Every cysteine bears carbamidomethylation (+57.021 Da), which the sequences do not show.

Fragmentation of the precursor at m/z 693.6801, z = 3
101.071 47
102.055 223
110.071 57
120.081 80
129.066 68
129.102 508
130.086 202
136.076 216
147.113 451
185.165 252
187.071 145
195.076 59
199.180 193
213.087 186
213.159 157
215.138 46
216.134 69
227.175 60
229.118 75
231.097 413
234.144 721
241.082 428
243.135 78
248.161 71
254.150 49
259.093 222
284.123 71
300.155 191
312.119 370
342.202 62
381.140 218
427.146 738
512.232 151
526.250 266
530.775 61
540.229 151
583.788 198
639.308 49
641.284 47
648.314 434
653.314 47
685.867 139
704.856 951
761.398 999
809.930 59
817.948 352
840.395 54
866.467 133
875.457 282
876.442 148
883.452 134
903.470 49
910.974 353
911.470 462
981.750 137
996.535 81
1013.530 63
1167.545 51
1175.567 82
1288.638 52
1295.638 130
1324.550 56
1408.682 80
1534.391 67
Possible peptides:
* EEADLLLEQQRLDYESK	0.99
Formula: C89H143N23O34 | Error: +0.8 ppm | Intensity explained: 78% | Species: Homo sapiens | Neutral mass: 2078.018 Da
Ion assignments:
* 147.113 = y_1
* 234.144 = y_2
* 526.250 = y_4
* 641.284 = y_5
* 583.788 = y_9(2+)
* 1295.638 = y_10
* 648.314 = y_10(2+)
* 704.856 = y_11(2+)
* 761.398 = y_12(2+)
* 817.948 = y_13(2+)
* 875.457 = y_14(2+)
* 910.974 = y_15(2+)
* 259.093 = b_2
* 129.102 = y_1-18
* 130.086 = y_1-17
* 216.134 = y_2-18
* 639.308 = y_10-18(2+)
* 241.082 = b_2-18
* 312.119 = b_3-18
* 427.146 = b_4-18
* 540.229 = b_5-18
* 653.314 = b_6-18
* 102.055 = a_1
* 231.097 = a_2
* 187.071 = AD internal
* 199.180 = LL-28 internal
* 215.138 = LE-28 internal
* 227.175 = LL internal
* 229.118 = DL internal
* 243.135 = LE internal
* 300.155 = ADL internal
* 342.202 = DLL internal
* 101.071 = imm Q
* 136.076 = imm Y
* 911.470 = y_15(2+) isotope

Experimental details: The sample was sourced from Homo sapiens. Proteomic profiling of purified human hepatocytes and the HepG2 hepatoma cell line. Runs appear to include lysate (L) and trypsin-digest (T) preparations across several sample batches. Sample details: method: Q Exactive, LC-MS/MS. Digestion was done with trypsin. The technique used to fragment the peptides was HCD.